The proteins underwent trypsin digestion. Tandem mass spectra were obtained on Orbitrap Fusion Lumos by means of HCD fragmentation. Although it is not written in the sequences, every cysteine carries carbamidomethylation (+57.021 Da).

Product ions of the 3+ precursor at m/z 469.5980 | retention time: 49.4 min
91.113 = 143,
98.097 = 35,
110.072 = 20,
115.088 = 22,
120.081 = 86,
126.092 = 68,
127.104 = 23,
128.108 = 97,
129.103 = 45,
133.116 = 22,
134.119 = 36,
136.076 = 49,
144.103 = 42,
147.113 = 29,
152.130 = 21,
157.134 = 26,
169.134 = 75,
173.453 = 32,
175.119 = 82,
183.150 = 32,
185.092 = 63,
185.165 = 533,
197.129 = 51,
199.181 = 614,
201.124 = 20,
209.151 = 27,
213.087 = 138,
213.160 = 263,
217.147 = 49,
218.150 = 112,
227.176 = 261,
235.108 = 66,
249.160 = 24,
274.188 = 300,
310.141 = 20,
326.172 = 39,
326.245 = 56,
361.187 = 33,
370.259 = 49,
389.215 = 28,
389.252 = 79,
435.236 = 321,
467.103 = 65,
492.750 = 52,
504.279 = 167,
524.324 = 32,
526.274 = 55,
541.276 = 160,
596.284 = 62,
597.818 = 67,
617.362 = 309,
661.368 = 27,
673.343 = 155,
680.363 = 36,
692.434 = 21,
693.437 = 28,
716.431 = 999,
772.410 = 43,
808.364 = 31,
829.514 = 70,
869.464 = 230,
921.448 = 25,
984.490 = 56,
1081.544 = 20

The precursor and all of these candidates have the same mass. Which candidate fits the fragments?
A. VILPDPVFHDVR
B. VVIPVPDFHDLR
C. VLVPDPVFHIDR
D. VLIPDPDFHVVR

A

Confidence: 99%
Peaks accounted for: 110.072 is imm. H, 120.081 is imm. F, 169.134 is int PV-CO, 175.119 is y_1+, 185.092 is int PD-CO, 185.165 is a_2+, 197.129 is int PV, 199.181 is int IL-CO, 213.087 is int PD, 213.160 is b_2+, 227.176 is int IL, 274.188 is y_2+, 310.141 is int PDP, 326.172 is int LPD, 326.245 is b_3+, 361.187 is y_9+++, 389.215 is y_3+, 435.236 is y_7++, 492.750 is y_8++, 526.274 is y_4+, 541.276 is y_9++, 596.284 is int PVFHD, 597.818 is y_10++, 617.362 is b_6-H2O+, 673.343 is y_5+, 716.431 is b_7-H2O+, 772.410 is y_6+, 869.464 is y_7+, 984.490 is y_8+, 1081.544 is y_9+